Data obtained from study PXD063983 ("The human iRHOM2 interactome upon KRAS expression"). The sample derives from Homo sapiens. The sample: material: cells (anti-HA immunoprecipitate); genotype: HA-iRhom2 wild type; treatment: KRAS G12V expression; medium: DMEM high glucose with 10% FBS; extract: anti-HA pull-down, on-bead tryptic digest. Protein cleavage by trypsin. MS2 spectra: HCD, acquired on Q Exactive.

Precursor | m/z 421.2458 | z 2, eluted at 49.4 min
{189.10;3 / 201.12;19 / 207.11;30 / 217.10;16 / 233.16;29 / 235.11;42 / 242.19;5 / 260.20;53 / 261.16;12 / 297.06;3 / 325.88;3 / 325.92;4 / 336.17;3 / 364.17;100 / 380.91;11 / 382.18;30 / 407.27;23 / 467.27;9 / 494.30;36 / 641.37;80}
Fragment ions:
| m/z | ion |
|---|---|
| 201.12 | b2+ |
| 207.11 | internal-FS-CO |
| 217.10 | internal-FS-H2O |
| 233.16 | internal-FL-CO |
| 235.11 | internal-FS |
| 242.19 | y2-H2O+ |
| 260.20 | y2+ |
| 261.16 | internal-FL |
| 364.17 | internal-FSF-H2O |
| 382.18 | internal-FSF |
| 407.27 | y3+ |
| 494.30 | y4+ |
| 641.37 | y5+ |
Sequences that fit:
1. TVFSFLK, probability 0.90
2. SLSFFLK, probability 0.05
The evidence is split between these peptides.
Modifications: none
Theoretical neutral mass: 840.4745 Da
Backbone bonds with an ion: 4 of 6
Neutral mass: 840.477 Da
Order not shown by the fragments: T1-V2, L6-K7